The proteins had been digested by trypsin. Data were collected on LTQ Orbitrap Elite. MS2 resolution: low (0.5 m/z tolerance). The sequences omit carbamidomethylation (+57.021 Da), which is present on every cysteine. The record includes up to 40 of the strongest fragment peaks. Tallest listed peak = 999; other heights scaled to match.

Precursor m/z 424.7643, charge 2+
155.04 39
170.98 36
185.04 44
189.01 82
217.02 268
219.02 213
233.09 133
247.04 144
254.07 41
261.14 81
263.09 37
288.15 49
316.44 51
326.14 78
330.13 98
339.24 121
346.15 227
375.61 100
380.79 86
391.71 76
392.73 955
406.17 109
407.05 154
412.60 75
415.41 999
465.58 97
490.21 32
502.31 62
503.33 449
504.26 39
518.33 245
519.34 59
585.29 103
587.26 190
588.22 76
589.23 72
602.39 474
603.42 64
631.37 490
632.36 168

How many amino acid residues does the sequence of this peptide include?
Residue count: 8.

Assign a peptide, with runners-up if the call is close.
M(ox)VVPAALK(+4) - near certain, 98%

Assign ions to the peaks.
y4 = 406.17, y5 = 503.33, y6 = 602.39, b2 = 247.04, b3 = 346.15, b6 = 585.29, a2 = 219.02, precursor-H2O(2+) = 415.41, y5 isotope = 504.26, y6 isotope = 603.42

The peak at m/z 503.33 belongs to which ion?
m/z 503.33, ion y5, the last 5 residues (PAALK), charge 1+.

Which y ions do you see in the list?
y4, y5 and y6.

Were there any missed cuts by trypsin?
Zero missed sites.

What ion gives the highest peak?
m/z 415.41: precursor-H2O(2+), the whole peptide after loss of water.